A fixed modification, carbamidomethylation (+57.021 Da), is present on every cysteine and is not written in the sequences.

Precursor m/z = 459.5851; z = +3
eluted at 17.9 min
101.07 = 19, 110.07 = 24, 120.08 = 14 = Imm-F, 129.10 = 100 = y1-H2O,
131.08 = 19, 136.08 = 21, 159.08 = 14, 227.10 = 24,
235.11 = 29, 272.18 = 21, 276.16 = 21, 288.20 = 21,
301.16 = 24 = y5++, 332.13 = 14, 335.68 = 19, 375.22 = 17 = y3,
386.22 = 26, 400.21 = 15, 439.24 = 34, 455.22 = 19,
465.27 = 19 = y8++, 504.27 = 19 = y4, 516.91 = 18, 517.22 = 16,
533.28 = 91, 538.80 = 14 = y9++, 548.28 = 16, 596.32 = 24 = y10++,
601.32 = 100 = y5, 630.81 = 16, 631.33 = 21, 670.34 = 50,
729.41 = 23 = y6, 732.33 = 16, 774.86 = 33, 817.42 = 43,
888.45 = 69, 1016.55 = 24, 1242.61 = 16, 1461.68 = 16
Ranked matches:
1. GKDFSIKPEVEK (prob. 99%)
Formula: C62H101N15O20 | Precursor error: -0.9 ppm | Backbone bonds with an ion: 7 of 11 | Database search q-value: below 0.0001 | Neutral mass: 1375.733 Da | Residues whose order the peaks leave open: G1-K2, S5-I6, V10-K12

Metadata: The sample comes from Cyprinus carpio. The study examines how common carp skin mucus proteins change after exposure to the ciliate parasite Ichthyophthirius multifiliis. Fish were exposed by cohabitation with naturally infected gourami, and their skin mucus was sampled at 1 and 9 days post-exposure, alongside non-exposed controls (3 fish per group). Sample conditions: material: skin mucus; treatment: non-exposed control; group: non-exposed control. Peptides were generated by digestion with trypsin. Data acquired on TripleTOF 5600.